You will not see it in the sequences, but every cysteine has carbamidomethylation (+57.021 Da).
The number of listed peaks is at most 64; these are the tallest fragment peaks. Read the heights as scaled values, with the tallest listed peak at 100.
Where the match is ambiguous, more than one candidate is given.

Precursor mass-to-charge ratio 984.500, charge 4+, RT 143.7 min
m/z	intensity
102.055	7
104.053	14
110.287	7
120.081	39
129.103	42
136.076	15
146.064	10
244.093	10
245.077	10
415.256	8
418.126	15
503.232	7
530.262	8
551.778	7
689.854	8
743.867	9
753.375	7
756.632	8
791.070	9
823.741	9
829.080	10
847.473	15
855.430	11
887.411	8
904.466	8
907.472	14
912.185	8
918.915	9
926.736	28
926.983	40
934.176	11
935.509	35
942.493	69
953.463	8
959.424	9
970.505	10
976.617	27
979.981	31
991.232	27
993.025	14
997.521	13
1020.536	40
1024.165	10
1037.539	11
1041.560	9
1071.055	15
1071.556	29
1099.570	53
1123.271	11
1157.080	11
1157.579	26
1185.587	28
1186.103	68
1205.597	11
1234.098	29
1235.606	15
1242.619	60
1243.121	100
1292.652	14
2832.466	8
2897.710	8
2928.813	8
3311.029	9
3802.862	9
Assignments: {"imm. E": 102.055, "imm. M": 104.053, "imm. F": 120.081, "imm. Y": 136.076, "int. EN": 244.093, "int. DE": 245.077, "b(7)": 847.473, "y(16)^2+": 942.493, "prec-NH3^4+": 979.981, "y(18)^2+": 1020.536, "y(19)^2+": 1071.055, "b(10)-H2O": 1071.556, "y(20)^2+": 1099.570, "y(21)^2+": 1157.080, "y(21)^2+ M+1": 1157.579, "y(22)^2+": 1185.587, "b(24)-H2O^2+": 1234.098, "y(23)^2+": 1242.619, "b(24)^2+": 1243.121}
Top candidate: VIKDFMIQGGDFVNGDGTGVASIYRGPFADENFKLR via the M+1 peak [80%]; else VIKDFMIQGGDFVN(deam)GDGTGVASIYRGPFADENFKLR [5%]
From protein: Peptidyl-prolyl cis-trans isomerase H (PPIH, O43447)
Location: 68-103
Measured neutral mass: 3933.971 Da (M+1 peak)

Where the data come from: organism=Homo sapiens. Recorded for this sample: strain: K562; material: cytoplasmic fraction; extract: total protein; method: nanoLC-MS/MS Q Exactive Plus, data-dependent; fraction: unfractionated. The protease used was trypsin. Ion dissociation was performed by HCD.